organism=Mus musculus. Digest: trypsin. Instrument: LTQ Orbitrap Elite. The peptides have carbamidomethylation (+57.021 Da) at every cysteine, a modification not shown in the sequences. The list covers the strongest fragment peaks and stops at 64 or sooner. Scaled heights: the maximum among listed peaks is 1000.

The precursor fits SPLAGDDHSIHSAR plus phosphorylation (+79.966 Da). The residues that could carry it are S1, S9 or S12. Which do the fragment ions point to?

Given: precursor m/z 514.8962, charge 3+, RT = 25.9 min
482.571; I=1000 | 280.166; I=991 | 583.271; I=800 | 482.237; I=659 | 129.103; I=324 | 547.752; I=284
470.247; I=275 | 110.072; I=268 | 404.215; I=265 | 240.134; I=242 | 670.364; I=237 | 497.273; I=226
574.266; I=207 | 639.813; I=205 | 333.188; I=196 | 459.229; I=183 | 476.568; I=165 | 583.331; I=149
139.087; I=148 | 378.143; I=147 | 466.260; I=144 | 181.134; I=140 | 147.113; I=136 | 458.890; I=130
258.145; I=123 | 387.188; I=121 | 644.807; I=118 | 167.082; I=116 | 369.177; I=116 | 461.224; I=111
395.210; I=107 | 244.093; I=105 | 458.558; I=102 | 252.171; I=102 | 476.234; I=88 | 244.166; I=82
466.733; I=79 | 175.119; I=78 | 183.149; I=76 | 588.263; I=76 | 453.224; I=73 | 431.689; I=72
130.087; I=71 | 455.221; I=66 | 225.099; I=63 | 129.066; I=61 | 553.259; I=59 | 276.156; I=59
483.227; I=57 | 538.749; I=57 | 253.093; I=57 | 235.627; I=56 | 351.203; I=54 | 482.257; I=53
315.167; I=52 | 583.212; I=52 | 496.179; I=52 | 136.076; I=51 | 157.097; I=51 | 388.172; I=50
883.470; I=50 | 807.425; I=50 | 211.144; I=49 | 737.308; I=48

The modification is located at S1, i.e. S[Phospho]PLAGDDHSIHSAR. Take y7++ at 404.215, y10++ at 547.752 and y11++ at 583.271: this evidence fits S1 and not S9. Putting the modification on S1 matches y4 at 470.247, y10++ at 547.752 and y11++ at 583.271; putting it on S12 does not.

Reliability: 99%
Fragment ions: y1 175.119, y3 333.188, y4 470.247, y4++ 235.627, y5 583.331, y6 670.364, y7 807.425, y7++ 404.215, y10++ 547.752, y11++ 583.271, y12++ 639.813, y13+++ 459.229, b3 378.143, y4-NH3 453.224, y7-H2O++ 395.210, y10-H2O++ 538.749, y11-H2O++ 574.266, b2-H3PO4 167.082, b3-H3PO4 280.166, b4-H3PO4 351.203, b8-H3PO4++ 388.172, b9-H3PO4++ 431.689, prec-H3PO4+++ 482.237, int. AG 129.066, int. PL-CO 183.149, int. PL 211.144, int. HS 225.099, int. AGD 244.093, int. DH 253.093, immonium H 110.072, prec-H3PO4+++ M+1 482.571